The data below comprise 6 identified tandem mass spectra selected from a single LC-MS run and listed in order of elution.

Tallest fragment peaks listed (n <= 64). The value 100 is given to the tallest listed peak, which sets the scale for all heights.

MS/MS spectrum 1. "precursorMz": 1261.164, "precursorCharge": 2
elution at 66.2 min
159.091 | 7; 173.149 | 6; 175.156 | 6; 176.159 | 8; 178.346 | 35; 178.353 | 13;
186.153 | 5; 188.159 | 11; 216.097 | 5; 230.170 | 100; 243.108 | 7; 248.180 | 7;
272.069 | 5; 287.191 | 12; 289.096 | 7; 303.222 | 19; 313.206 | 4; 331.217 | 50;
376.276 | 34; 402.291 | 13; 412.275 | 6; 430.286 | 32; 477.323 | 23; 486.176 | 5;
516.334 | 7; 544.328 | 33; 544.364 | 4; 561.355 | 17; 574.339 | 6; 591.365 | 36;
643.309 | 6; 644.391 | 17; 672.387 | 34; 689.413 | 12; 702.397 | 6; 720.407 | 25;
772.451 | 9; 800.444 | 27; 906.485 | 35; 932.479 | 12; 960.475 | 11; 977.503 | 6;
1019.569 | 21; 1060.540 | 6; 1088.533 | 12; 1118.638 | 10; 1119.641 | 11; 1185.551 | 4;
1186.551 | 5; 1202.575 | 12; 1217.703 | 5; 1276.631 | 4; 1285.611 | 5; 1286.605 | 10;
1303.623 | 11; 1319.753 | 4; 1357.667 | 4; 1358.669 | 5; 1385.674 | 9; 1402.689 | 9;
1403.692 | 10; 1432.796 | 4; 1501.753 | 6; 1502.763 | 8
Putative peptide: [TMT6plex]-TVNQQC[Carbamidomethyl]QNTVVLWENTK[TMT6plex] with an M+1 precursor
Assignment confidence: high, 99%
Assignments: immonium W 159.091, internal NT 216.097, cleaved tag 230.170, internal NQ 243.108, internal QC[Carbamidomethyl] 289.096, a1 303.222, b1 331.217, y1 376.276, a2 402.291, b2-H2O 412.275, b2 430.286, y2 477.323, a3 516.334, b3 544.328, y3-NH3 574.339, y3 591.365, a4 644.391, b4 672.387, y4-H2O 702.397, y4 720.407, a5 772.451, b5 800.444, y5 906.485, a6 932.479, b6 960.475, y6 1019.569, a7 1060.540, b7 1088.533, y7 1118.638, y7 isotope 1119.641, b8-NH3 1185.551, b8-NH3 isotope 1186.551, b8 1202.575, y8 1217.703, b9-H2O 1285.611, b9-NH3 1286.605, b9 1303.623, b10-NH3 1385.674, b10 1402.689, b10 isotope 1403.692, y10 1432.796, b11 1501.753, b11 isotope 1502.763

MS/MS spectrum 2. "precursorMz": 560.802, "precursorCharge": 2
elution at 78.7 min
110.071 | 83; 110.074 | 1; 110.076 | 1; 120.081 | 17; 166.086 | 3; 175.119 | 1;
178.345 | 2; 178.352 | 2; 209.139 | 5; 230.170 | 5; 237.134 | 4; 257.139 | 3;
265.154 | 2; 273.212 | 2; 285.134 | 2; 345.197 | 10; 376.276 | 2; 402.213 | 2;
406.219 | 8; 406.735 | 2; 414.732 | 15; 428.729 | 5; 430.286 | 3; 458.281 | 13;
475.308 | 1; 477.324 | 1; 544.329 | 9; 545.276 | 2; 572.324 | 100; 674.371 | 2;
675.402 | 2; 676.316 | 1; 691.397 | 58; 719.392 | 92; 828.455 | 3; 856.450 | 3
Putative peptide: [TMT6plex]-DLNFHVF
Assignment confidence: high, 98%
Assignments: immonium H 110.071, immonium F 120.081, y1 166.086, internal HV-CO 209.139, cleaved tag 230.170, internal HV 237.134, internal FH-CO 257.139, y2 265.154, internal FH 285.134, b1 345.197, y3 402.213, b5++ 428.729, a2 430.286, b2 458.281, a3 544.329, b3 572.324, a4 691.397, b4 719.392, a5 828.455, b5 856.450

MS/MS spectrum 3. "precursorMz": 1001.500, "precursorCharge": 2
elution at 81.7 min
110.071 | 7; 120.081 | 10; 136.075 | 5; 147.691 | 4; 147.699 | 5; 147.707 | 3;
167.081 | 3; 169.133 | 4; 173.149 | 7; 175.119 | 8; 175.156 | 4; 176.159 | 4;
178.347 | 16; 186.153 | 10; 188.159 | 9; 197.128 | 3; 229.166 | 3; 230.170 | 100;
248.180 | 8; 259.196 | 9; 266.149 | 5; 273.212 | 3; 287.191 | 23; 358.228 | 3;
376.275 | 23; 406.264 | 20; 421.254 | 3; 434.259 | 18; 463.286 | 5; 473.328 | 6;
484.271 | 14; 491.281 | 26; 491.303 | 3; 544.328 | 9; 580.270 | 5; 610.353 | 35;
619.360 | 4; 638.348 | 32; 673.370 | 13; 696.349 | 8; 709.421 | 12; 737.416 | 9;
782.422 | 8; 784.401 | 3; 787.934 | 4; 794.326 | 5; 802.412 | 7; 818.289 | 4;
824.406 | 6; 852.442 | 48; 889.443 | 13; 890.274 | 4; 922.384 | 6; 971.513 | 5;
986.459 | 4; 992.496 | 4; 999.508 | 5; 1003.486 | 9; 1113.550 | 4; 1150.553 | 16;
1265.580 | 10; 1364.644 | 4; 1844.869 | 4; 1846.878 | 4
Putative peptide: [TMT6plex]-GFGFVDFNSEED[Dehydrated]AK[TMT6plex]
Assignment confidence: fairly high, 85%
Assignments: immonium F 120.081, cleaved tag 230.170, a1 259.196, b1 287.191, y1 376.275, a2 406.264, b2 434.259, a3 463.286, b3 491.281, y3 544.328, a4 610.353, b4 638.348, y4 673.370, a5 709.421, b5 737.416, y5-H2O 784.401, y5 802.412, b6 852.442, y6 889.443, a7 971.513, y7-NH3 986.459, precursor-H2O++ 992.496, b7 999.508, y7 1003.486, b8 1113.550, y8 1150.553, y9 1265.580, y10 1364.644

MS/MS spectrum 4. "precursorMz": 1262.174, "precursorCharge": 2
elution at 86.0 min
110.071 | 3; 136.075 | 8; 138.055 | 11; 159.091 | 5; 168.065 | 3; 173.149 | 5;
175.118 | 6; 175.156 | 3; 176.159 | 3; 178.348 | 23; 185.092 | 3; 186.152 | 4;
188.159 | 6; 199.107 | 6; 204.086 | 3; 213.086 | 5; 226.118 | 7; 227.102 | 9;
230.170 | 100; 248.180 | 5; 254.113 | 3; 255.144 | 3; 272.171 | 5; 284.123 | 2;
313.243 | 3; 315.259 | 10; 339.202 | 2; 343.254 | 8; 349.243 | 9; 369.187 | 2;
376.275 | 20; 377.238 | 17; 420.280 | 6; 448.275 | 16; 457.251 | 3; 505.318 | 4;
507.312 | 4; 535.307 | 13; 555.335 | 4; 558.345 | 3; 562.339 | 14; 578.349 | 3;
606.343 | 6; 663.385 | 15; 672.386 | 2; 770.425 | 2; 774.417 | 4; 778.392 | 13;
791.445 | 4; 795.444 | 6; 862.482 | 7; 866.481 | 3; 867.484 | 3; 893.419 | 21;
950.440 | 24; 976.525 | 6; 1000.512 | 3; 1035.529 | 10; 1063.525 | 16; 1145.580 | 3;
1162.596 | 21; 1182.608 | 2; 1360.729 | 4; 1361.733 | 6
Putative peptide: [TMT6plex]-FASAGDDGIVVVWNAQTGEK[TMT6plex] with an M+1 precursor
Assignment confidence: high, 98%
Assignments: immonium W 159.091, cleaved tag 230.170, a1 349.243, y1 376.275, b1 377.238, a2 420.280, b2 448.275, y2 505.318, a3 507.312, b3 535.307, y3 562.339, a4 578.349, b4 606.343, y4 663.385, y5-NH3 774.417, b6 778.392, y5 791.445, y6 862.482, b7 893.419, b8 950.440, y7 976.525, a9 1035.529, b9 1063.525, y8-NH3 1145.580, b10 1162.596, b12 1360.729, b12 isotope 1361.733

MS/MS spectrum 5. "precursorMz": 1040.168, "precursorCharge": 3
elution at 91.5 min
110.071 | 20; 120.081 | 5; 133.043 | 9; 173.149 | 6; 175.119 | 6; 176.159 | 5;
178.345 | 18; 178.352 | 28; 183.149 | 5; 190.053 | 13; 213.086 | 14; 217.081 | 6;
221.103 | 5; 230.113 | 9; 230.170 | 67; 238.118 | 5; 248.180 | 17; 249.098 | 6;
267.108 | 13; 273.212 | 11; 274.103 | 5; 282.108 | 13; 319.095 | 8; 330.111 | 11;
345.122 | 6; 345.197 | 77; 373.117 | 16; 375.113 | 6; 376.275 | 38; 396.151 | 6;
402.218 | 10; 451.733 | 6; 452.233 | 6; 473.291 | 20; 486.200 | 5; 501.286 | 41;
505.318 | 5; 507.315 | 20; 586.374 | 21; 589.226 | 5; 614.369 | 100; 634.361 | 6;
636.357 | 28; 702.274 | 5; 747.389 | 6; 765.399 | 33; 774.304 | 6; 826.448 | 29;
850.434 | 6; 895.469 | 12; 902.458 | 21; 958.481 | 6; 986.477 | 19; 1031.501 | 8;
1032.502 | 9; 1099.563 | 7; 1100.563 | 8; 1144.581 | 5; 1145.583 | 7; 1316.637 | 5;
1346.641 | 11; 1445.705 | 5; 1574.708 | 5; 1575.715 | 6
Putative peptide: [TMT6plex]-N[Deamidated]GVLPDC[Carbamidomethyl]LTDGSDVVSDLEHEEMK[TMT6plex]
Assignment confidence: high, 99%
Assignments: immonium H 110.071, immonium C(cam) 133.043, internal PD 213.086, internal TD 217.081, cleaved tag 230.170, internal EH-H2O 249.098, internal EH 267.108, internal TDG 274.103, b1 345.197, internal PDC[Carbamidomethyl] 373.117, internal DGSD 375.113, y1 376.275, internal EHE 396.151, b2 402.218, y5++ 451.733, y5++ isotope 452.233, a3 473.291, internal LPDC[Carbamidomethyl] 486.200, b3 501.286, y2 507.315, a4 586.374, b4 614.369, y3 636.357, internal PDC[Carbamidomethyl]LTD 702.274, y4-H2O 747.389, y4 765.399, b6 826.448, y5 902.458, a7 958.481, b7 986.477, y6 1031.501, y6 isotope 1032.502, b8 1099.563, b8 isotope 1100.563, y7 1144.581, y7 isotope 1145.583, y9 1346.641, y10 1445.705, b13 1574.708, b13 isotope 1575.715

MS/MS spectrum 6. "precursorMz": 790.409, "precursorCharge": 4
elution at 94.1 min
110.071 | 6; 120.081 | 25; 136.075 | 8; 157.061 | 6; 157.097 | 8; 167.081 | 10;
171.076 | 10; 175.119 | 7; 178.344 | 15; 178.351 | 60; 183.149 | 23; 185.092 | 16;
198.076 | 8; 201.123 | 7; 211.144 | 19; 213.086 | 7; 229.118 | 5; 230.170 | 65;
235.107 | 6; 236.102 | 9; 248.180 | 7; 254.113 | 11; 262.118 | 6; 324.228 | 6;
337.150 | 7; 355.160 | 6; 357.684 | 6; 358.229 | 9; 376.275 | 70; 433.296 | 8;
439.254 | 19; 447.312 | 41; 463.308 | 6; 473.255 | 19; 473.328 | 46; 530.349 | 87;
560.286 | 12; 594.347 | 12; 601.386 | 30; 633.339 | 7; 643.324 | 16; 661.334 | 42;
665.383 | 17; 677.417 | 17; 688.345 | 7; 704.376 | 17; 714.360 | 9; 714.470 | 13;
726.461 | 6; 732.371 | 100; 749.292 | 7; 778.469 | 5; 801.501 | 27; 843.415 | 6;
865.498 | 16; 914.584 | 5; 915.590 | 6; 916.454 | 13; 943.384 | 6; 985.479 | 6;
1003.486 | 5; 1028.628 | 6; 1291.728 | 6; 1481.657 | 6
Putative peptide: [TMT6plex]-QDSTAPSSTSSSDPILDFNISLAM[Oxidation]AK[TMT6plex] with an M+1 precursor
Assignment confidence: fairly high, 85%
Assignments: immonium F 120.081, cleaved tag 230.170, internal PIL 324.228, b1 358.229, y1 376.275, internal DPIL 439.254, y2 447.312, b2 473.255, y3-CH4SO 530.349, b3 560.286, y3 594.347, y4-CH4SO 601.386, a4 633.339, b4-H2O 643.324, b4 661.334, y4 665.383, a5 704.376, b5-H2O 714.360, y5-CH4SO 714.470, b5 732.371, y5 778.469, y6-CH4SO 801.501, y6 865.498, y7-CH4SO 914.584, y7-CH4SO isotope 915.590, b7 916.454, b8-H2O 985.479, b8 1003.486, y8-CH4SO 1028.628

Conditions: Species in the dataset: Homo sapiens and Mus musculus. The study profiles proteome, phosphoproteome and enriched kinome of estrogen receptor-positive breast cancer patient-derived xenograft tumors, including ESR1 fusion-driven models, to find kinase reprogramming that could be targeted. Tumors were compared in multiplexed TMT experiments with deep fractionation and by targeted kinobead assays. The sample: material: patient-derived xenograft tumor; clinical group: ER-positive breast cancer; fraction: 05. Enzyme used for proteolysis: trypsin. These are HCD spectra acquired on LTQ Orbitrap.